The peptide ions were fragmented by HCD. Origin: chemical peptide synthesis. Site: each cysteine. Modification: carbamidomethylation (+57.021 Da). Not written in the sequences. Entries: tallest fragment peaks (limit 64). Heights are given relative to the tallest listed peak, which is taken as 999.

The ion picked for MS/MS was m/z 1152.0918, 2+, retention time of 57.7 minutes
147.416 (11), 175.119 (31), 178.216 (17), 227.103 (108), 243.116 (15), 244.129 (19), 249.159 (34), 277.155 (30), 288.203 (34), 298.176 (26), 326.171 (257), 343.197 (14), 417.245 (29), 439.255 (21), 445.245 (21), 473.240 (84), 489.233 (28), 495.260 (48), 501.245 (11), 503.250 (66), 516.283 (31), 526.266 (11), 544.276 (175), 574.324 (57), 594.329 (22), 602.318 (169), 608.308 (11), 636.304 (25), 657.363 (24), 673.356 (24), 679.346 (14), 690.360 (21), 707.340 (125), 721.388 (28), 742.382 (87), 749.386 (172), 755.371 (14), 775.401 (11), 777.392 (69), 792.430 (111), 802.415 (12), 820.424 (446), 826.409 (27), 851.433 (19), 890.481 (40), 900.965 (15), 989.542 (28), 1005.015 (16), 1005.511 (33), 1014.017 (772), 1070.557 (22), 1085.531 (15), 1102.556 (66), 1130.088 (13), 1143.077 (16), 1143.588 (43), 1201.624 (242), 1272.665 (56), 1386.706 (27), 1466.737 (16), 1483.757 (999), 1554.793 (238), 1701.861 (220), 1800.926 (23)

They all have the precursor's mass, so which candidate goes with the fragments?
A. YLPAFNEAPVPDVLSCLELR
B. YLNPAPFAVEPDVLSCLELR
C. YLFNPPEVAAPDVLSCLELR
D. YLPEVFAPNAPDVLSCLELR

YLPEVFAPNAPDVLSCLELR, option D. Matching the b and y ions to the spectrum gives 13 for A, 12 for B, 13 for C and 25 for D.

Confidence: 0.99
Fragment matches: y1 (175.119), y2 (288.203), y3 (417.245), y5 (690.360), y6 (777.392), y7 (890.481), y8 (989.542), y10 (1201.624), y11 (1272.665), y12 (1386.706), y13 (1483.757), y13++ (742.382), y14 (1554.793), y15 (1701.861), y15++ (851.433), y16 (1800.926), y16++ (900.965), y18++ (1014.017), y19++ (1070.557), b2 (277.155), b4 (503.250), b5 (602.318), b6 (749.386), b7 (820.424), b10 (1102.556), y13-NH3 (1466.737), y18-H2O++ (1005.015), y18-NH3++ (1005.511), b7-H2O (802.415), b10-NH3 (1085.531), a2 (249.159), a5 (574.324), a6 (721.388), a7 (792.430), precursor-H2O++ (1143.077), int PE (227.103), int PEV (326.171), int LPEV (439.255), int PEVF (473.240), int PEVFA (544.276)